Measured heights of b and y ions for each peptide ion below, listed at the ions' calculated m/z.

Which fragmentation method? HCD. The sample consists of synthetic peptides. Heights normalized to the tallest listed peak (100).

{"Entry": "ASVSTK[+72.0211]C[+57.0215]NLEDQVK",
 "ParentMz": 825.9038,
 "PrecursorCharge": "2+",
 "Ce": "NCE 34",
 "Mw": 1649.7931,
 "peaks": [[147.113, 96, "y1"], [159.076, 43, "b2"], [246.181, 31, "y2"], [258.145, 46, "b3"], [345.177, 25, "b4"], [374.240, 32, "y3"], [489.267, 85, "y4"], [618.309, 75, "y5"], [731.393, 52, "y6"], [845.436, 100, "y7"]]}

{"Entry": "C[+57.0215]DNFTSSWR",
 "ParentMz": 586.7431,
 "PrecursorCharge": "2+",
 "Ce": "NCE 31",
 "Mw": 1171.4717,
 "peaks": [[175.119, 48, "y1"], [276.065, 56, "b2"], [361.198, 25, "y2"], [390.108, 36, "b3"], [448.230, 8, "y3"], [449.214, 3, "y7 2+"], [535.262, 60, "y4"], [537.176, 12, "b4"], [636.310, 100, "y5"], [783.378, 45, "y6"], [897.421, 62, "y7"], [1012.448, 27, "y8"]]}

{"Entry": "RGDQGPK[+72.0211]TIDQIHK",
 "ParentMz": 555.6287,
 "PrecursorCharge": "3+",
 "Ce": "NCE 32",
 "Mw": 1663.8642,
 "peaks": [[147.113, 45, "y1"], [214.130, 3, "b2"], [229.111, 15, "b4 2+"], [257.622, 7, "b5 2+"], [263.161, 2, "y4 2+"], [284.172, 71, "y2"], [306.148, 3, "b6 2+"], [320.674, 6, "y5 2+"], [329.157, 46, "b3"], [377.216, 8, "y6 2+"], [397.256, 15, "y3"], [406.206, 21, "b7 2+"], [427.740, 11, "y7 2+"], [456.730, 26, "b8 2+"], [457.215, 65, "b4"], [514.237, 100, "b5"], [525.314, 20, "y4"], [527.798, 2, "y8 2+"], [570.786, 1, "b10 2+"], [576.325, 23, "y9 2+"], [604.835, 5, "y10 2+"], [611.290, 20, "b6"], [634.815, 3, "b11 2+"], [640.341, 76, "y5"], [726.378, 4, "y12 2+"], [753.425, 53, "y6"], [759.887, 5, "b13 2+"], [811.406, 39, "b7"], [854.473, 93, "y7"], [912.453, 26, "b8"], [1025.537, 2, "b9"], [1054.589, 13, "y8"], [1140.564, 8, "b10"], [1151.642, 5, "y9"], [1208.663, 2, "y10"], [1268.623, 2, "b11"], [1381.707, 8, "b12"]]}

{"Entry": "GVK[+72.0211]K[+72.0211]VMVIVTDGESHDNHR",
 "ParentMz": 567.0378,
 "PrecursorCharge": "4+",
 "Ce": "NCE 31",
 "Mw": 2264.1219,
 "peaks": [[157.097, 57, "b2"], [175.119, 88, "y1"], [263.151, 2, "b6 3+"], [279.168, 21, "b4 2+"], [328.703, 7, "b5 2+"], [357.213, 23, "b3"], [383.173, 33, "y6 2+"], [394.223, 13, "b6 2+"], [426.221, 39, "y3"], [443.757, 10, "b7 2+"], [476.205, 85, "y8 2+"], [500.299, 40, "b8 2+"], [533.719, 54, "y9 2+"], [541.248, 26, "y4"], [557.329, 25, "b4"], [584.242, 100, "y10 2+"], [600.357, 5, "b10 2+"], [633.777, 77, "y11 2+"], [656.398, 69, "b5"], [686.381, 3, "b12 2+"], [690.319, 61, "y12 2+"], [739.853, 5, "y13 2+"], [750.903, 4, "b13 2+"], [765.339, 42, "y6"], [787.438, 55, "b6"], [805.373, 34, "y14 2+"], [854.907, 7, "y15 2+"], [886.507, 33, "b7"], [894.381, 7, "y7"], [920.461, 9, "b16 2+"], [951.403, 21, "y8"], [999.591, 5, "b8"], [1066.430, 12, "y9"], [1167.477, 17, "y10"]]}

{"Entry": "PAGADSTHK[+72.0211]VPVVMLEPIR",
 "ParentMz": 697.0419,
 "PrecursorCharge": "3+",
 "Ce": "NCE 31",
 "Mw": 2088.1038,
 "peaks": [[169.097, 21, "b2"], [175.119, 35, "y1"], [226.119, 10, "b3"], [288.203, 4, "y2"], [297.156, 5, "b4"], [314.195, 3, "y5 2+"], [369.164, 1, "b8 2+"], [385.256, 15, "y3"], [469.222, 100, "b9 2+"], [499.215, 3, "b6"], [514.298, 11, "y4"], [518.757, 41, "b10 2+"], [527.310, 8, "y9 2+"], [567.283, 3, "b11 2+"], [600.262, 1, "b7"], [616.817, 2, "b12 2+"], [627.382, 18, "y5"], [666.351, 4, "b13 2+"], [737.321, 13, "b8"], [745.432, 2, "y12 2+"], [758.423, 28, "y6"], [857.491, 12, "y7"], [937.437, 13, "b9"], [956.560, 1, "y8"], [996.533, 33, "y18 2+"], [1036.506, 12, "b10"], [1053.613, 80, "y9"], [1152.681, 8, "y10"], [1232.627, 1, "b12"], [1352.797, 7, "y11"], [1489.856, 2, "y12"]]}

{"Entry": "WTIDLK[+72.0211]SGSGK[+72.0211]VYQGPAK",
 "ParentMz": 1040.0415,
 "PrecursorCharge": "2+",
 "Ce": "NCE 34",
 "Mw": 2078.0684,
 "peaks": [[147.113, 100, "y1"], [288.134, 12, "b2"], [315.203, 19, "y3"], [372.224, 33, "y4"], [516.245, 19, "b4"], [582.306, 16, "y11 2+"], [663.346, 24, "y6"], [725.880, 17, "y13 2+"], [762.414, 22, "y7"], [966.989, 23, "b17 2+"], [1106.584, 16, "y10"], [1163.605, 43, "y11"], [1250.638, 65, "y12"], [1317.668, 97, "b11"], [1416.737, 47, "b12"], [1450.754, 41, "y13"]]}

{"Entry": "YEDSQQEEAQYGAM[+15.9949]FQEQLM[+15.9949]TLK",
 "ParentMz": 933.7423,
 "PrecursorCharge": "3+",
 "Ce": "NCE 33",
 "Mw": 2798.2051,
 "peaks": [[147.113, 99, "y1"], [260.197, 35, "y2"], [293.113, 54, "b2"], [361.245, 57, "y3"], [408.140, 51, "b3"], [508.280, 57, "y4"], [621.364, 39, "y5"], [623.231, 29, "b5"], [749.423, 51, "y6"], [751.289, 37, "b6"], [878.465, 100, "y7"], [880.332, 24, "b7"], [1006.524, 81, "y8"], [1009.375, 37, "b8"], [1080.412, 38, "b9"], [1153.592, 94, "y9"], [1208.470, 43, "b10"], [1300.628, 39, "y10"], [1428.686, 32, "y12"], [1591.750, 26, "y13"]]}

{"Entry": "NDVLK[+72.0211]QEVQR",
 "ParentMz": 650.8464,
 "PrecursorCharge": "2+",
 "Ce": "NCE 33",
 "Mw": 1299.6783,
 "peaks": [[175.119, 59, "y1"], [230.077, 61, "b2"], [303.178, 14, "y2"], [329.146, 72, "b3"], [402.246, 15, "y3"], [430.235, 6, "y6 2+"], [442.230, 8, "b4"], [486.777, 3, "y7 2+"], [531.289, 23, "y4"], [659.347, 69, "y5"], [859.463, 87, "y6"], [972.547, 100, "y7"], [1071.616, 24, "y8"], [1186.643, 3, "y9"]]}

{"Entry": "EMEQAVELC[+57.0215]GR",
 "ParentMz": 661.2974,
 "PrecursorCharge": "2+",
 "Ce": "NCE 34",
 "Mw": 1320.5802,
 "peaks": [[175.119, 39, "y1"], [232.140, 13, "y2"], [261.090, 19, "b2"], [390.133, 3, "b3"], [392.171, 24, "y3"], [505.255, 50, "y4"], [518.192, 3, "b4"], [589.229, 4, "b5"], [634.298, 91, "y5"], [733.366, 90, "y6"], [804.403, 100, "y7"], [932.462, 49, "y8"], [1061.504, 38, "y9"]]}

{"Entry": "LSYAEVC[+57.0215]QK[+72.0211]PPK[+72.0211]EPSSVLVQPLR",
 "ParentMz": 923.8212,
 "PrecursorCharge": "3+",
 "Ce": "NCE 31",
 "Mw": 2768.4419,
 "peaks": [[175.119, 19, "y1"], [201.123, 8, "b2"], [257.161, 1, "y4 2+"], [288.203, 2, "y2"], [364.187, 4, "b3"], [385.256, 21, "y3"], [435.224, 3, "b4"], [456.287, 7, "y8 2+"], [513.314, 23, "y4"], [548.330, 10, "y10 2+"], [564.266, 8, "b5"], [612.383, 20, "y5"], [663.335, 7, "b6"], [725.467, 27, "y6"], [761.435, 17, "y13 2+"], [809.962, 100, "y14 2+"], [823.365, 2, "b7"], [824.535, 8, "y7"], [910.020, 1, "y15 2+"], [911.567, 14, "y8"], [929.948, 1, "b15 2+"], [998.599, 4, "y9"], [1022.998, 4, "b17 2+"], [1079.540, 2, "b18 2+"], [1095.652, 82, "y10"], [1129.075, 1, "b19 2+"], [1151.540, 1, "b9"], [1224.695, 19, "y11"], [1248.593, 2, "b10"], [1298.172, 1, "b22 2+"], [1345.646, 1, "b11"], [1424.811, 3, "y12"], [1521.864, 2, "y13"], [1618.916, 9, "y14"], [1674.804, 1, "b13"]]}

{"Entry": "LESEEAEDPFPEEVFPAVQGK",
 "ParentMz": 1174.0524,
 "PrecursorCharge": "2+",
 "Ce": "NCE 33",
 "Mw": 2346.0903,
 "peaks": [[147.113, 31, "y1"], [243.134, 29, "b2"], [332.193, 25, "y3"], [599.351, 100, "y6"], [746.420, 35, "y7"], [1200.626, 50, "y11"], [1444.747, 55, "y13"], [1688.817, 32, "y15"]]}